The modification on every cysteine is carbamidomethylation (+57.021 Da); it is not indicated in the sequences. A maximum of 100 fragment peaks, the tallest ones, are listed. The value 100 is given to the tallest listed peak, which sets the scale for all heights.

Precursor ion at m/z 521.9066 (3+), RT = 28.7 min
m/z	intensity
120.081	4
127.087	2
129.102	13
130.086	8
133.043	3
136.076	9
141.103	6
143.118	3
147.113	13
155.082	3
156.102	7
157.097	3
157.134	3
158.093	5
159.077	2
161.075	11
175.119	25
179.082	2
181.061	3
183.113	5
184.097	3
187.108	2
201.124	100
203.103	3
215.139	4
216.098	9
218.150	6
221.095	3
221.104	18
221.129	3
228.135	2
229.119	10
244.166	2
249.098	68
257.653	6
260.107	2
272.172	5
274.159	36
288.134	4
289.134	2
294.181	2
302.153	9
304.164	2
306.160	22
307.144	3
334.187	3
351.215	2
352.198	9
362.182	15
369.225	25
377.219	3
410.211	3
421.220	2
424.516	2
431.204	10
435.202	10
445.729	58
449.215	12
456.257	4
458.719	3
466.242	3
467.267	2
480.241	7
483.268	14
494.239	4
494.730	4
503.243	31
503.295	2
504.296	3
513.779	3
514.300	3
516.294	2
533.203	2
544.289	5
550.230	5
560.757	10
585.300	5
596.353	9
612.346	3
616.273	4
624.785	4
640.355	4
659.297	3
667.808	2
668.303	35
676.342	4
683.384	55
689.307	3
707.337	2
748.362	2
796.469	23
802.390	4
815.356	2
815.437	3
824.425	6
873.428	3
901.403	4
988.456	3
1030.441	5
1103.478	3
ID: DISQDN[Deamidated]ALRDEMR
Est. probability: 99%
Could also be: none close
Molecular formula: C61H102N20O26S
Theoretical neutral mass: 1562.6995 Da
Bond coverage: 10 of 12
Protein match: SH3 domain-binding glutamic acid-rich-like protein 3 (SH3BGRL3, Q9H299)
Organism: Homo sapiens
Annotation: 158.093 y1-NH3; 175.119 y1; 201.124 a2; 229.119 b2; 289.134 y2-NH3; 306.160 y2; 410.211 y6++; 435.202 y3; 445.729 y7++; 456.257 internal N[Deamidated]ALR; 494.239 y8-H2O++; 494.730 y8-NH3++; 503.243 y8++; 533.203 y4-NH3; 550.230 y4; 560.757 y9++; 616.273 y10-NH3++; 624.785 y10++; 659.297 y11-H2O++; 668.303 y11++; 689.307 y5-NH3; 802.390 y6-NH3; 873.428 y7-NH3; 988.456 y8-NH3; 1103.478 y9-NH3

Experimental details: Sampled organism(s): Homo sapiens. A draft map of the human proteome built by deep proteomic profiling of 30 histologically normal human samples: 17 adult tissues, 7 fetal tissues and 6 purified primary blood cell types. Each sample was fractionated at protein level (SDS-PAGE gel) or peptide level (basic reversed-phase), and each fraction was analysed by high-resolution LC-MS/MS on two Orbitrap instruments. The sample: clinical group: histologically normal; time: adult; material: monocytes; extract: basic reversed-phase peptide fractionation; method: basic reversed-phase fractionation, LTQ Orbitrap Elite; fraction: 08. Precursors were fragmented using HCD.